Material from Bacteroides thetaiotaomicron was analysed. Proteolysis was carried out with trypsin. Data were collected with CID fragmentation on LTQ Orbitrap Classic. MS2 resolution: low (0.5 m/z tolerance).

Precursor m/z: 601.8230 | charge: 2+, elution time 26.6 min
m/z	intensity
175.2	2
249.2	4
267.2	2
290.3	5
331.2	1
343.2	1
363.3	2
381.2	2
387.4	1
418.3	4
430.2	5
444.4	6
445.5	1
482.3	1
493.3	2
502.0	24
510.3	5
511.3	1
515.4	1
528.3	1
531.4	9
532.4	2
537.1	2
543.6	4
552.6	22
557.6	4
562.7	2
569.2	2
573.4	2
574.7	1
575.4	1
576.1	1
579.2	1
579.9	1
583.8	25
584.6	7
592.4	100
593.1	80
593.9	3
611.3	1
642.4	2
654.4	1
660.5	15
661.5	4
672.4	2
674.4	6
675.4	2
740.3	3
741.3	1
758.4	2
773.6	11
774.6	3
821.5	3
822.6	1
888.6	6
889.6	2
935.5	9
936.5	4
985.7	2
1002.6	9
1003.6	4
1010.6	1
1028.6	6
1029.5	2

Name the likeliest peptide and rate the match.
1) VTNDIELKDR, confident, 99%

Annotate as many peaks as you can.
175.2 y1, 290.3 y2, 418.3 y3, 430.2 b4, 502.0 y8 2+, 531.4 y4, 532.4 y4 M+1, 552.6 y9 2+, 592.4 parent-H2O 2+, 660.5 y5, 661.5 y5 M+1, 773.6 y6, 774.6 y6 M+1, 888.6 y7, 889.6 y7 M+1, 1002.6 y8, 1003.6 y8 M+1, 1028.6 b9, 1029.5 b9 M+1

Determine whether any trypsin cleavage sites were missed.
After K8; 1 in total.